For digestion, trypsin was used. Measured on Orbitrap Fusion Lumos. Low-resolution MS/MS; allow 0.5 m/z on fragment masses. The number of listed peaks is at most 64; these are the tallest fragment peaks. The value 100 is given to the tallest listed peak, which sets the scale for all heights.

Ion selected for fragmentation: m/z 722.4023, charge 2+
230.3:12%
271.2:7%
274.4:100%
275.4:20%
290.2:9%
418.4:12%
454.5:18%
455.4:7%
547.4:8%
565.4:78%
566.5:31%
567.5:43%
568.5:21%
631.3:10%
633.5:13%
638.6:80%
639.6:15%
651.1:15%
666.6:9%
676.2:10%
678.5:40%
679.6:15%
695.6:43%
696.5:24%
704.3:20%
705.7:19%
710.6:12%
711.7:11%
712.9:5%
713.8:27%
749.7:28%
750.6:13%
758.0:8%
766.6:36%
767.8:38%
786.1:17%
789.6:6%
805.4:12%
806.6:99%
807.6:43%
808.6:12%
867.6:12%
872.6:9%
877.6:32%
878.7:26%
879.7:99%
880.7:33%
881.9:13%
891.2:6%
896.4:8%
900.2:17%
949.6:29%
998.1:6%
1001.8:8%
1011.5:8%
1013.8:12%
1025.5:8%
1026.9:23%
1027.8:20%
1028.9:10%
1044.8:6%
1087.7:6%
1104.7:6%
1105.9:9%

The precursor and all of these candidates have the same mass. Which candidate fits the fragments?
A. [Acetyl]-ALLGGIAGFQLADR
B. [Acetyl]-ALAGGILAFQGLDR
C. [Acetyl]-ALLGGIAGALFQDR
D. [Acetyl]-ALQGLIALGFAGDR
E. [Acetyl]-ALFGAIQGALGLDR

Option: C; peptide: [Acetyl]-ALLGGIAGALFQDR. b and y ions matched to peaks: 9 for A, 3 for B, 15 for C, 7 for D and 2 for E.

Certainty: 0.99
Fragment matches: {"879.7": "b10+", "806.6": "y7+", "638.6": "b7+", "565.4": "y4+", "695.6": "b8+", "807.6": "y7+ iso1", "567.5": "b6+", "678.5": "y5+", "766.6": "b9+", "880.7": "b10+ iso1", "877.6": "y8+", "566.5": "y4+ iso1", "749.7": "y6+", "713.8": "prec-H2O++", "696.5": "b8+ iso1", "1026.9": "b11+", "568.5": "b6+ iso1", "454.5": "b5+", "639.6": "b7+ iso1", "679.6": "y5+ iso1", "750.6": "y6+ iso1", "418.4": "y3+", "290.2": "y2+", "547.4": "y4-H2O+", "455.4": "b5+ iso1", "789.6": "y7-NH3+", "1104.7": "y11+", "1087.7": "y11-NH3+"}